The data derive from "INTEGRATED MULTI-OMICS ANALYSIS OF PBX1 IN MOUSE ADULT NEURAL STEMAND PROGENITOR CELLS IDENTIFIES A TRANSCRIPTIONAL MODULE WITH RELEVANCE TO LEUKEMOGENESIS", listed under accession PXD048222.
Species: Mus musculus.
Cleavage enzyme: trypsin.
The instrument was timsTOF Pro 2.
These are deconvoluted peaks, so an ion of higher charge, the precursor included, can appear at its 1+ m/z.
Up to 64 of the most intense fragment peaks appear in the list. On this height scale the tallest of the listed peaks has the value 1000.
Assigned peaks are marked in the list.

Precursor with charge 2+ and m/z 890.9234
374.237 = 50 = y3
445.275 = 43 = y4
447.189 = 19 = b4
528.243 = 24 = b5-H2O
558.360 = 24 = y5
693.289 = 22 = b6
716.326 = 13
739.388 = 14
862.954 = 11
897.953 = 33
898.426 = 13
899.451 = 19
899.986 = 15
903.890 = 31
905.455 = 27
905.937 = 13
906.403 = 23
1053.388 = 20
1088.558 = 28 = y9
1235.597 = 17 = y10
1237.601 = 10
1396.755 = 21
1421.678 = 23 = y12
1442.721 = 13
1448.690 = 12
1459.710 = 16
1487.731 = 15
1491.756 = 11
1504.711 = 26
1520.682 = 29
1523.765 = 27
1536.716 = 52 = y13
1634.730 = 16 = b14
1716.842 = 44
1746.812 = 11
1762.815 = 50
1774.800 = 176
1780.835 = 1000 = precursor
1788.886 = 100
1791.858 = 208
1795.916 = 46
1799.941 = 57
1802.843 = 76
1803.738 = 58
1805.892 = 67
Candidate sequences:
#1 MIDSVM[Oxidation]NC[Carbamidomethyl]QQLANLK	90%
Molecular formula: C72H125N21O25S3; Theoretical neutral mass: 1779.8318 Da; Error: +0.3 ppm; Matched intensity: 50%; Protein's organism: Mus musculus; Neutral mass: 1779.832 Da; Residues whose order the peaks leave open: M1-I2, N7-Q10, N13-L14